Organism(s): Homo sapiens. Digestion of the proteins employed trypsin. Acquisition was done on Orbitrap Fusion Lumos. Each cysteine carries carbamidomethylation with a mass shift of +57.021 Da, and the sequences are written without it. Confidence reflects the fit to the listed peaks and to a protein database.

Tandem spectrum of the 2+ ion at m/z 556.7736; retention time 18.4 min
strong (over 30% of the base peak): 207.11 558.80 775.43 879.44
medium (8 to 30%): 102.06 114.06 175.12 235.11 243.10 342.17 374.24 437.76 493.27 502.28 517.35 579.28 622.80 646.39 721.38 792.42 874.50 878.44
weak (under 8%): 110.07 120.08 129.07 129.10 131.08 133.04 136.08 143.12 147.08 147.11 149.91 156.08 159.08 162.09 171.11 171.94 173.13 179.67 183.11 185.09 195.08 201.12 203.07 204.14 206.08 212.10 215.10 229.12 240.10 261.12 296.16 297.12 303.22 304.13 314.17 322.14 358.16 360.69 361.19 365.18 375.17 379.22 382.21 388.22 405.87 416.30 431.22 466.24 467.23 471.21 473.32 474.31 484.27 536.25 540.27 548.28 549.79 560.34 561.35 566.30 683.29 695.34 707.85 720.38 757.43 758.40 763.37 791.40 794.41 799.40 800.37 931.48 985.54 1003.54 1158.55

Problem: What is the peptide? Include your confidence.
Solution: SFSACSVGLGK
Confidence: 0.99
Other candidates: none found

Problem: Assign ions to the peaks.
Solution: 207.11 is a(2) | 235.11 is b(2) | 878.44 is y(9) | 374.24 is y(4) | 120.08 is immonium F | 720.38 is y(7) | 129.10 is y(1)-H2O | 204.14 is y(2) | 560.34 is y(6) | 304.13 is b(3)-H2O | 791.40 is y(8) | 133.04 is immonium C(cam) | 147.11 is y(1) | 322.14 is b(3) | 375.17 is b(4)-H2O | 360.69 is y(7)++ | 473.32 is y(5)

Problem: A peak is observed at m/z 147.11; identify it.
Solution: m/z 147.11 is assigned as y(1), that is, the last residue (K), charge 1+.